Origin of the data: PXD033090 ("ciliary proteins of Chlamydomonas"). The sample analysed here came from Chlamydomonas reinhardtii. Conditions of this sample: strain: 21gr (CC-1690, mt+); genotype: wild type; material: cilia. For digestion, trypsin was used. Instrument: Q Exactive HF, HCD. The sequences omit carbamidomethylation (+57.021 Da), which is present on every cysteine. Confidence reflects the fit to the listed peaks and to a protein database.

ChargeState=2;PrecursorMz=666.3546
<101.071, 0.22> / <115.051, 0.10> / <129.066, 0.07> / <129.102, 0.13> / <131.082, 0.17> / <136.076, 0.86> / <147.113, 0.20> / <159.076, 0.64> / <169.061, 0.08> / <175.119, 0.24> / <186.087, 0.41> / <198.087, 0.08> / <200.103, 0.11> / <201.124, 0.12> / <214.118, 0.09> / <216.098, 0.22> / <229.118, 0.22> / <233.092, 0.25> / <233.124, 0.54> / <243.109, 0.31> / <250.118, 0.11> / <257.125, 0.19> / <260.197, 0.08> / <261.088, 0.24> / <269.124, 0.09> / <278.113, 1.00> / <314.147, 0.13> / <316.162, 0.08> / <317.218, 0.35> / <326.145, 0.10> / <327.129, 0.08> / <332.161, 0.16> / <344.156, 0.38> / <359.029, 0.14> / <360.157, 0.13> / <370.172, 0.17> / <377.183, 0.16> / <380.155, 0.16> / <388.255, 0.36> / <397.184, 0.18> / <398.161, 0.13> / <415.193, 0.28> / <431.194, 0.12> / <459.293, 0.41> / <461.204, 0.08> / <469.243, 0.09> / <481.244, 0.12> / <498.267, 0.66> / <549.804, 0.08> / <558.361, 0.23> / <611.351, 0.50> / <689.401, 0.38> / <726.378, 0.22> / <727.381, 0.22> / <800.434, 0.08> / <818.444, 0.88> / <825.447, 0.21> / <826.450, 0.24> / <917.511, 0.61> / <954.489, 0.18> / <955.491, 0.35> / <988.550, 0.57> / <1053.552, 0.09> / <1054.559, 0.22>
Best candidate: TGGQAVEMVAAGLK (99%)
Mods: none; Formula: C56H98N16O19S; Calculated monoisotopic mass: 1330.6915 Da; Cleavages seen: 12 of 13
Ion assignments: 101.071 is Imm-Q, 129.102 is y1-18, 131.082 is a2, 147.113 is y1, 159.076 is b2, 198.087 is b3-18, 200.103 is int. AAG, 216.098 is b3, 243.109 is int. GGQ, 257.125 is int. GQA, 260.197 is y2, 314.147 is int. GGQA, 316.162 is a4, 317.218 is y3, 326.145 is b4-18, 327.129 is b4-17, 344.156 is b4, 360.157 is int. VEM, 388.255 is y4, 397.184 is b5-18, 415.193 is b5, 431.194 is int. AVEM, 459.293 is y5, 549.804 is y11-18^2, 558.361 is y6, 689.401 is y7, 800.434 is y8-18, 818.444 is y8, 917.511 is y9, 988.550 is y10